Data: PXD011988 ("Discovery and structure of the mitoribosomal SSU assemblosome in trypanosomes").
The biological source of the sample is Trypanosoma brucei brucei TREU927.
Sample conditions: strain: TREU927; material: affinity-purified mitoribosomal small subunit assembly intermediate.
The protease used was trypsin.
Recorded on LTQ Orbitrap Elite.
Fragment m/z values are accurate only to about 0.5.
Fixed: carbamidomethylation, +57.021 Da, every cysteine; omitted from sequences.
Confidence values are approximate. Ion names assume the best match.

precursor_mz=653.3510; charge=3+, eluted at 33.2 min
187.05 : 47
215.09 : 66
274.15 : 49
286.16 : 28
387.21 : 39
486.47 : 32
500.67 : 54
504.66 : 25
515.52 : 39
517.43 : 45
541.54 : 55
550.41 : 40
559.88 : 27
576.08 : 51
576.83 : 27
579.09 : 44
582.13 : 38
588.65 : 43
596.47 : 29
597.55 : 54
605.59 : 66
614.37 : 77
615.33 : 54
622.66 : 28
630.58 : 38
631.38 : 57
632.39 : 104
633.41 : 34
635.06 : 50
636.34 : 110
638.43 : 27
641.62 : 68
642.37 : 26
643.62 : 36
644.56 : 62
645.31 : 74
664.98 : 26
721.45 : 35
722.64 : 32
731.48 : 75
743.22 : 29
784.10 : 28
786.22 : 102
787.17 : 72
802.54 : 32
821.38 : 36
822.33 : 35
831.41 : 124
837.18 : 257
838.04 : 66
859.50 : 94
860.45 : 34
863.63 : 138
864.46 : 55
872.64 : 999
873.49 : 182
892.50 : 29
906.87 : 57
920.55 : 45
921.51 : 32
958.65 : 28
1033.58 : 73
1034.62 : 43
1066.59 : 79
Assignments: 517.43 is y5; 632.39 is y6 +N[+0.9840]; 731.48 is y7 +V; 802.54 is y8 +A; 859.50 is y9 +G; 958.65 is y10 +V; 559.88 is y11++ +C; 664.98 is y13++ +PL; 837.18 is y16++ +TSR; 872.64 is y17++ +A; 215.09 is b2 +TL; 286.16 is b3 +A; 387.21 is b4 +T; 550.41 is b10++; 721.45 is b14++; 863.63 is y17-H2O++; 633.41 is y6 M+1; 860.45 is y9 M+1
Ranking:
  TLATSRPLCVGAVN[+0.9840]GALEK | very high, 98%
PTMs: deamidation on N14
Precursor error: +0.5 ppm
Explained intensity: 46%
Bonds covered: 11 of 18
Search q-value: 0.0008
Order not fixed by the main ion series: T1-L2, S5-R6, P7-L8, G15-K19